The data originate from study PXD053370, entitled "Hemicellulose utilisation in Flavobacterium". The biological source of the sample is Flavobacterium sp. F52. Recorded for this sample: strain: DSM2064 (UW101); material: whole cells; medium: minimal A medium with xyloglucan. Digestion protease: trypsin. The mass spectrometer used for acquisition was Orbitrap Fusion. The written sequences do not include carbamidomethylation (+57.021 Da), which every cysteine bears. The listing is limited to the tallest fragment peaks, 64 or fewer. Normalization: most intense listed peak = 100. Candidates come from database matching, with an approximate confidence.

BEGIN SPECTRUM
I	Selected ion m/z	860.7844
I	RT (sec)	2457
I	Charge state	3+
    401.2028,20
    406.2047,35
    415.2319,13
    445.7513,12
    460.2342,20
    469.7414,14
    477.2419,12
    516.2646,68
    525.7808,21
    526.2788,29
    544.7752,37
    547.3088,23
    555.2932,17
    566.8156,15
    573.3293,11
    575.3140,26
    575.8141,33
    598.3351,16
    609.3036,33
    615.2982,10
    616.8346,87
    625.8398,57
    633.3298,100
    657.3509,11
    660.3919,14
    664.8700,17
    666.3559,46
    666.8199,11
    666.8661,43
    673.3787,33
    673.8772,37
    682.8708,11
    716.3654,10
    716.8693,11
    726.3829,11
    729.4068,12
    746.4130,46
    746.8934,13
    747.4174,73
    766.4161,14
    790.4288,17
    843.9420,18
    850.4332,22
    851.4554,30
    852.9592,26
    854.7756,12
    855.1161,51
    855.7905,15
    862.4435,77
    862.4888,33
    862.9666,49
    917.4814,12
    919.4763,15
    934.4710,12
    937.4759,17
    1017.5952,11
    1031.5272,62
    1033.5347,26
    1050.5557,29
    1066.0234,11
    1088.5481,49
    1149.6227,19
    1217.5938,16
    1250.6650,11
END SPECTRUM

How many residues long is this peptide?
It has 26 residues.

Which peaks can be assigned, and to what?
401.2028 -> TLEG internal, 406.2047 -> y4, 460.2342 -> b9-H2O^2+, 477.2419 -> y5, 516.2646 -> y11^2+, 525.7808 -> b10^2+, 544.7752 -> y12^2+, 555.2932 -> PGMIGV internal, 575.3140 -> b11^2+, 575.8141 -> b11^2+ isotope, 609.3036 -> y13^2+, 616.8346 -> b12-H2O^2+, 625.8398 -> b12^2+, 633.3298 -> y7, 673.3787 -> b13-H2O^2+, 673.8772 -> b13-NH3^2+, 716.3654 -> y15^2+, 716.8693 -> y15^2+ isotope, 746.4130 -> y8, 746.8934 -> b14^2+, 766.4161 -> b15-H2O^2+, 843.9420 -> b17-NH3^2+, 850.4332 -> b8, 854.7756 -> prec-H2O^3+, 855.1161 -> prec-NH3^3+, 919.4763 -> b9-H2O, 934.4710 -> y10, 937.4759 -> b9, 1031.5272 -> y11, 1033.5347 -> b10-NH3, 1050.5557 -> b10, 1088.5481 -> y12, 1149.6227 -> b11, 1217.5938 -> y13, 1250.6650 -> b12

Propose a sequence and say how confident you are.
GISHIDNISLVTLEGPGMIGVAGSSR, 0.99

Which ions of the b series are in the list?
b8, b9, b10, b11, b12 and b14.